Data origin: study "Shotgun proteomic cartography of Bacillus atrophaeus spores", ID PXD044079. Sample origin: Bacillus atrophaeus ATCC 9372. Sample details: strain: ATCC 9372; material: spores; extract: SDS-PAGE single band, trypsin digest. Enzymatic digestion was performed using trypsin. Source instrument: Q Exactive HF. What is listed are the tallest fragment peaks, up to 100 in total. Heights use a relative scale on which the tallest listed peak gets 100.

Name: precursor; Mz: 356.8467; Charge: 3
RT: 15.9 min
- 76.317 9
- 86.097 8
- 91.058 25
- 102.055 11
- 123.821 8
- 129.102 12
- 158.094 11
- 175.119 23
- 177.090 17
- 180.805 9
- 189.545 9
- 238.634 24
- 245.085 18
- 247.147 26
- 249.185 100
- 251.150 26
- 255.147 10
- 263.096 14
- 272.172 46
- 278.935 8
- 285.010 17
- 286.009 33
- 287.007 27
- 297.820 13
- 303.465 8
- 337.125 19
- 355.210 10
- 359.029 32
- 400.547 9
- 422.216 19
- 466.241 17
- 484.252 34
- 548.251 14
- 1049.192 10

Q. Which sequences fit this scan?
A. LHNGVEM(ox)PR
Certainty: very high
Could also be: n/a

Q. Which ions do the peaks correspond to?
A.
86.097: L/I immonium
102.055: E immonium
158.094: y1-NH3
175.119: y1
251.150: b2
255.147: y2-NH3
272.172: y2
355.210: y3-CH4SO
422.216: b4
484.252: y4-CH4SO
548.251: y4

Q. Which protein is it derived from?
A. Glyoxal/methylglyoxal reductase (BATR1942_14645, A0ABM5M157), residues 11 to 19.

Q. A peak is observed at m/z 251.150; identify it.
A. m/z 251.150 represents b2, namely the first 2 residues (LH), charge 1+.

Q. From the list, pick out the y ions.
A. y1, y2 and y4.

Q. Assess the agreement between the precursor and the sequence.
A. The error is +0.1 ppm relative to the theoretical m/z of 356.8467.